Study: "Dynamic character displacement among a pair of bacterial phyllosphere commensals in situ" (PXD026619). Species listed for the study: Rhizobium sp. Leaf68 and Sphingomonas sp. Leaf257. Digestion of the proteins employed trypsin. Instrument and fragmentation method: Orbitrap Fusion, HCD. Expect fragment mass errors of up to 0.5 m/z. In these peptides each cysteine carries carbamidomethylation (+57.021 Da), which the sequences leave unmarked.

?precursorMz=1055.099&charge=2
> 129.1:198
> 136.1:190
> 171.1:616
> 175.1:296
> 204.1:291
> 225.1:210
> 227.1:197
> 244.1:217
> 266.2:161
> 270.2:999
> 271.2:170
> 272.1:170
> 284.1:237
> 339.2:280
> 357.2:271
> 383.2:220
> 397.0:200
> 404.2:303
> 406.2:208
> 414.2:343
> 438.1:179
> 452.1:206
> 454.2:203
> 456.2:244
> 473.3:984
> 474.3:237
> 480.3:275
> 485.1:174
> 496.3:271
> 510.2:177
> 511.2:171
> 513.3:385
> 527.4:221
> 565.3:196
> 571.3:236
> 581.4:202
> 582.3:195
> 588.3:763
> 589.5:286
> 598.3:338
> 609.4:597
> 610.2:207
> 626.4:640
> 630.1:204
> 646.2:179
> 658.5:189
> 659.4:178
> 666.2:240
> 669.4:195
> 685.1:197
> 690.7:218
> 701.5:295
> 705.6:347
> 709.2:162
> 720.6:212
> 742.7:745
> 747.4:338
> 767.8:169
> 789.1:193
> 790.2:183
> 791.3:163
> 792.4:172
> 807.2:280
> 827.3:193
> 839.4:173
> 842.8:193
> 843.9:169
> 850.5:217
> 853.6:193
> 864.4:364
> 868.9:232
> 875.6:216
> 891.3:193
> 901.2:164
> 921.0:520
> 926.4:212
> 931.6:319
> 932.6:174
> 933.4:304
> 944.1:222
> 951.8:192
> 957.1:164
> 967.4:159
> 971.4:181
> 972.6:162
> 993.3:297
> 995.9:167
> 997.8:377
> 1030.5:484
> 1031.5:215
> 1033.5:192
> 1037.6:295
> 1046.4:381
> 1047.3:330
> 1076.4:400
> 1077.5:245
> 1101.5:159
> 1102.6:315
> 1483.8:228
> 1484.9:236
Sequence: GIVLNEPSVVAVETIN[Deamidated]GIKR
Estimated probability: 98%
Also possible: n/a
Modifications: deamidation on N16; Elemental formula: C93H161N25O30; Intensity explained: 40%; Bond coverage: 12 of 19; Measured neutral mass: 2108.183 Da; Residues whose order the peaks leave open: G1-I2, P7-V10, E13-T14, G17-K19
Fragment matches: y1 = 175.1 | y4 = 473.3 | y5 = 588.3 | y6 = 701.5 | y8 = 931.6 | y9 = 1030.5 | y10 = 1101.5 | y14 = 1483.8 | y14(2+) = 742.7 | y15(2+) = 807.2 | y16(2+) = 864.4 | y17(2+) = 921.0 | b2 = 171.1 | b3 = 270.2 | b4 = 383.2 | b6 = 626.4 | b5-NH3 = 480.3 | b6-NH3 = 609.4 | b8-H2O = 792.4 | a6 = 598.3 | precursor-H2O(2+) = 1046.4 | y4 M+1 = 474.3 | y5 M+1 = 589.5 | y8 M+1 = 932.6 | y9 M+1 = 1031.5 | y14 M+1 = 1484.9